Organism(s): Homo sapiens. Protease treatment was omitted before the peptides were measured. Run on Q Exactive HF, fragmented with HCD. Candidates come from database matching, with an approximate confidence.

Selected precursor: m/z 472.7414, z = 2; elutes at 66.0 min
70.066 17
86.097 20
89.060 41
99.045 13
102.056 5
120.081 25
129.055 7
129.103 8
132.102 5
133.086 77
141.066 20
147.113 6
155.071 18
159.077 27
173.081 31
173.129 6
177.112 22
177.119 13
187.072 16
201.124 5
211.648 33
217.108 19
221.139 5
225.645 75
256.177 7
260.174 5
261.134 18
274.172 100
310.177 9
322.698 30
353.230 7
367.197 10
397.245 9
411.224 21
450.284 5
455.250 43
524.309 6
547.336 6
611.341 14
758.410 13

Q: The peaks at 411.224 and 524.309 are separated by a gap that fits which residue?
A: The difference is 113.085, which corresponds to leucine or isoleucine (L/I), residue mass 113.084.

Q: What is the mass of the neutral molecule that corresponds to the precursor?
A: Computed: 943.468 Da. Method: (m/z − 1.00728) × 2.

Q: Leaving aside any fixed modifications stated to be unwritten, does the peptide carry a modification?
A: No, none to report.

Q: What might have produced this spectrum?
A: GEFSITYK (prob. 99%)

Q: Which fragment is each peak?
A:
86.097 → immonium L/I
102.056 → immonium E
120.081 → immonium F
129.103 → y1-H2O+
147.113 → y1+
159.077 → a2+
187.072 → b2+
310.177 → y2+
411.224 → y3+
524.309 → y4+
611.341 → y5+
758.410 → y6+

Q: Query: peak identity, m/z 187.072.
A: m/z 187.072 corresponds to b2+, i.e. the first 2 residues (GE), charge 1+.

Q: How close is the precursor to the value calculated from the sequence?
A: Taking 472.7398 as the calculated m/z, the error equals +3.3 ppm.

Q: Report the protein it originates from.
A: Small ribosomal subunit protein uS19 (RPS15, P62841), residues 117 to 124.

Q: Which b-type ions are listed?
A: b2.